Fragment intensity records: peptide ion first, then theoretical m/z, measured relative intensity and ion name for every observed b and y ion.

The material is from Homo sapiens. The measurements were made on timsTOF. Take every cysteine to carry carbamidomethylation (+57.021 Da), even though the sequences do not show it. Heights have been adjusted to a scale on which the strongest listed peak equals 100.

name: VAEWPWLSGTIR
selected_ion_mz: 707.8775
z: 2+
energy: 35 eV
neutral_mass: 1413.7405
mz: [300.155,446.272,486.235,533.304,646.388,832.468,929.520,969.483]
intensity: [99,31,62,90,100,96,50,74]
annotation: ["b(3)","y(4)","b(4)","y(5)","y(6)","y(7)","y(8)","b(8)"]

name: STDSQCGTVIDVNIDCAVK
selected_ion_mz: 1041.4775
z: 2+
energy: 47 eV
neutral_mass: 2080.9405
mz: [304.114,391.146,477.249,519.205,592.276,679.235,705.360,736.257,819.403,837.304,918.471,936.373,1033.498,1146.582,1245.651,1263.552,1346.698,1403.720,1605.706]
intensity: [79,46,98,58,81,90,80,79,60,77,41,56,70,30,38,50,51,100,18]
annotation: ["b(3)","b(4)","y(4)","b(5)","y(5)","b(6)","y(6)","b(7)","y(7)","b(8)","y(8)","b(9)","y(9)","y(10)","y(11)","b(12)","y(12)","y(13)","b(15)"]

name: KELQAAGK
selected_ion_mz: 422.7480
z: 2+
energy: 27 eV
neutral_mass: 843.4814
mz: [258.145,275.171,346.208,371.229,474.267,499.287,587.351,641.362,698.383,716.394]
intensity: [42,44,100,62,77,62,69,46,56,56]
annotation: ["b(2)","y(3)","y(4)","b(3)","y(5)","b(4)","y(6)","b(6)","b(7)","y(7)"]

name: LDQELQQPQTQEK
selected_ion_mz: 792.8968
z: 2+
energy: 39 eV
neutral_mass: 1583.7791
mz: [357.177,404.214,486.219,505.262,599.304,633.320,727.362,730.373,855.421,858.432,952.473,986.490,1099.574,1228.617]
intensity: [9,41,44,33,22,32,20,100,43,38,11,21,22,13]
annotation: ["b(3)","y(3)","b(4)","y(4)","b(5)","y(5)","b(6)","y(6)","b(7)","y(7)","b(8)","y(8)","y(9)","y(10)"]

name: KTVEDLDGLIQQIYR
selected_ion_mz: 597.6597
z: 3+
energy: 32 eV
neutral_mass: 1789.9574
mz: [338.182,410.737,451.266,553.304,573.288,579.325,686.372,707.383,820.468,858.420,971.504,1084.589,1212.647]
intensity: [45,100,88,20,45,77,30,48,43,51,42,29,46]
annotation: ["y(2)","y(6)++","y(3)","y(9)++","b(5)","y(4)","b(6)","y(5)","y(6)","b(8)","b(9)","b(10)","b(11)"]

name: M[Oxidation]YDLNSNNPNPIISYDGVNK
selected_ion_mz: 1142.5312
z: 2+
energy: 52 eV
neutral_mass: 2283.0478
mz: [261.156,311.106,417.246,695.336,782.368,895.452]
intensity: [54,100,57,32,55,52]
annotation: ["y(2)","b(2)","y(4)","y(6)","y(7)","y(8)"]

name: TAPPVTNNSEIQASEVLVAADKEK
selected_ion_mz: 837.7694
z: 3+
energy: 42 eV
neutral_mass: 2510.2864
mz: [380.714,404.250,437.256,466.266,519.277,590.314,594.827,630.346,661.352,694.375,750.917,760.420,815.438,873.504,972.572,1011.474,1023.521,1121.582,1170.108,1188.647,1259.684,1410.686]
intensity: [88,66,32,25,59,46,86,96,100,44,65,39,75,55,35,55,56,56,62,21,33,26]
annotation: ["y(7)++","y(3)","y(8)++","b(5)","y(4)","y(5)","y(11)++","y(12)++","y(6)","y(13)++","y(14)++","y(7)","y(15)++","y(8)","y(9)","b(10)","y(19)++","y(21)++","y(22)++","y(11)","y(12)","b(14)"]

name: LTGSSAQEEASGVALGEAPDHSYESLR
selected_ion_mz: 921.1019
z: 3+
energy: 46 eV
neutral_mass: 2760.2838
mz: [375.235,446.220,552.259,587.778,667.341,754.373,772.871,822.405,891.432,929.950,974.443,994.471,1058.993,1061.475,1103.512,1118.496,1123.022,1158.541,1174.549,1202.057,1217.564,1274.083,1303.591,1360.613]
intensity: [50,45,86,76,53,44,55,56,27,58,22,79,25,61,33,28,60,56,100,58,25,86,13,52]
annotation: ["y(3)","y(7)++","y(9)++","y(10)++","y(5)","y(6)","y(14)++","y(15)++","y(7)","y(18)++","b(10)","y(19)++","y(20)++","b(11)","y(9)","b(12)","y(21)++","y(22)++","y(10)","y(23)++","b(13)","y(25)++","y(11)","y(12)"]